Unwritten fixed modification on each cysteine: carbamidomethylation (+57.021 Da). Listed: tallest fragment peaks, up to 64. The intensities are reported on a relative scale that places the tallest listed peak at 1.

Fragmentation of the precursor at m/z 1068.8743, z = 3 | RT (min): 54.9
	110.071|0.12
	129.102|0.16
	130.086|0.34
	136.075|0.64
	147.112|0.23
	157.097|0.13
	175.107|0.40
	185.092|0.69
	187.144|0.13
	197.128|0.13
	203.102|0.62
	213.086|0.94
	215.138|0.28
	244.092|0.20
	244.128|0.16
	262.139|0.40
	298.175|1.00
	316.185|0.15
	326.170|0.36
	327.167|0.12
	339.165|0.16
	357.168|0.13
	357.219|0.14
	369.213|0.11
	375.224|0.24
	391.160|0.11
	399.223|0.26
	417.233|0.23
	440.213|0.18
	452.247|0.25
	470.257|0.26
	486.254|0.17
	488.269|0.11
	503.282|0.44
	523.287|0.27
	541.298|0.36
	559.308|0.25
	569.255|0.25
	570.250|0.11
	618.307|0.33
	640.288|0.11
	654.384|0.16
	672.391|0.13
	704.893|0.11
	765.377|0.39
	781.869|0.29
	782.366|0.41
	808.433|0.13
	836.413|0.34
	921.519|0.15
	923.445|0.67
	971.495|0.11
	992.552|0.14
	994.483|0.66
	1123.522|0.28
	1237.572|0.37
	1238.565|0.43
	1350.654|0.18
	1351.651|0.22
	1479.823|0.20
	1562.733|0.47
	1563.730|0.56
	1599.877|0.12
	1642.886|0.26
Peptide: TTLTAAITK(carb)VLHDAYPDINEASAFDQIDK - good
PTMs: carbamylation on K9
Molecular formula: C141H222N36O49
Mass error: +0.8 ppm
Source protein: Elongation factor Tu-1 (tuf1, P40174)
Residues: 26-54
Peak annotations:
	110.071|0.12 [immonium H]
	129.102|0.16 [y1-H2O]
	130.086|0.34 [y1-NH3]
	136.075|0.64 [immonium Y]
	147.112|0.23 [y1]
	157.097|0.13 [?]
	175.107|0.40 [a2]
	185.092|0.69 [b2-H2O]
	187.144|0.13 [int TL-CO]
	197.128|0.13 [int TL-H2O]
	203.102|0.62 [b2]
	213.086|0.94 [int PD]
	215.138|0.28 [int TL]
	244.092|0.20 [int NE]
	244.128|0.16 [y2-H2O]
	262.139|0.40 [y2]
	298.175|1.00 [b3-H2O]
	316.185|0.15 [b3]
	326.170|0.36 [int PDI]
	327.167|0.12 [?]
	339.165|0.16 [?]
	357.168|0.13 [?]
	357.219|0.14 [?]
	369.213|0.11 [?]
	375.224|0.24 [y3]
	391.160|0.11 [int FDQ]
	399.223|0.26 [b4-H2O]
	417.233|0.23 [b4]
	440.213|0.18 [int PDIN]
	452.247|0.25 [?]
	470.257|0.26 [b5-H2O]
	486.254|0.17 [y4-NH3]
	488.269|0.11 [b5]
	503.282|0.44 [y4]
	523.287|0.27 [?]
	541.298|0.36 [b6-H2O]
	559.308|0.25 [b6]
	569.255|0.25 [int PDINE]
	570.250|0.11 [?]
	618.307|0.33 [y5]
	640.288|0.11 [int PDINEA]
	654.384|0.16 [b7-H2O]
	672.391|0.13 [b7]
	704.893|0.11 [b13++]
	765.377|0.39 [y6]
	781.869|0.29 [y14++]
	782.366|0.41 [y14++ 13C]
	808.433|0.13 [?]
	836.413|0.34 [y7]
	921.519|0.15 [?]
	923.445|0.67 [y8]
	971.495|0.11 [?]
	992.552|0.14 [?]
	994.483|0.66 [y9]
	1123.522|0.28 [y10]
	1237.572|0.37 [y11]
	1238.565|0.43 [y11 13C]
	1350.654|0.18 [y12]
	1351.651|0.22 [y12 13C]
	1479.823|0.20 [b14]
	1562.733|0.47 [y14]
	1563.730|0.56 [y14 13C]
	1599.877|0.12 [?]
	1642.886|0.26 [b15]

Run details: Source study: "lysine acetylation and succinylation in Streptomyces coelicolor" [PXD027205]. organism=Streptomyces coelicolor. The study maps lysine acetylation and succinylation in Streptomyces coelicolor and tests how deleting the sirtuin-type deacylases CobB1 and CobB2 changes them. Wild type was profiled for the acetylome, and wild type, ∆SccobB1 and ∆SccobB2 were quantified in three biological replicates after antibody enrichment of acetylated or succinylated peptides. Experimental condition: strain: M145; material: mycelium cells; medium: TSB with 50 mM glucose; time: log phase, 2 days. Proteolysis: trypsin. The measurements used Q Exactive HF-X as the mass spectrometer and HCD for fragmentation.